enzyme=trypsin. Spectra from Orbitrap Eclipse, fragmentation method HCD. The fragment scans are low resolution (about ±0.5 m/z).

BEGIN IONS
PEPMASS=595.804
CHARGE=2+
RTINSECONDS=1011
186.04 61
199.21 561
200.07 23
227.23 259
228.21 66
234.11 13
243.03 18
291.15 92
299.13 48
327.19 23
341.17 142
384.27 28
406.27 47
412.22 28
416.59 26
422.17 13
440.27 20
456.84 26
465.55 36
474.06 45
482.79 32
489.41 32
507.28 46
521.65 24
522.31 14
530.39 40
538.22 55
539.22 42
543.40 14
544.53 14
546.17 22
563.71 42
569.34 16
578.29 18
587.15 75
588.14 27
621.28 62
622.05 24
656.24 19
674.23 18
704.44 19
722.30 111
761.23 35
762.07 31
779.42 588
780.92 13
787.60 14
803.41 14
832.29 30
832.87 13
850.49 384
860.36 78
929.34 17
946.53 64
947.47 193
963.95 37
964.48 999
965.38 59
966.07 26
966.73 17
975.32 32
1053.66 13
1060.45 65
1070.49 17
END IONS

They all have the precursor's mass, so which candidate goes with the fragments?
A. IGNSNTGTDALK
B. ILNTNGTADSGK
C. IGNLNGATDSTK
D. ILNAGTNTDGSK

ILNAGTNTDGSK, candidate D.

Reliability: 99%
Labelled peaks:
ion	m/z
y10	964.48
y8	779.42
a2	199.21
y9	850.49
b2	227.23
y10-NH3	947.47
b3	341.17
y7	722.30
y3	291.15
y11-NH3	1060.45
y10-H2O	946.53
y6	621.28
y10 isotope	965.38
y4	406.27
y5	507.28
y10++	482.79
a4	384.27
b4	412.22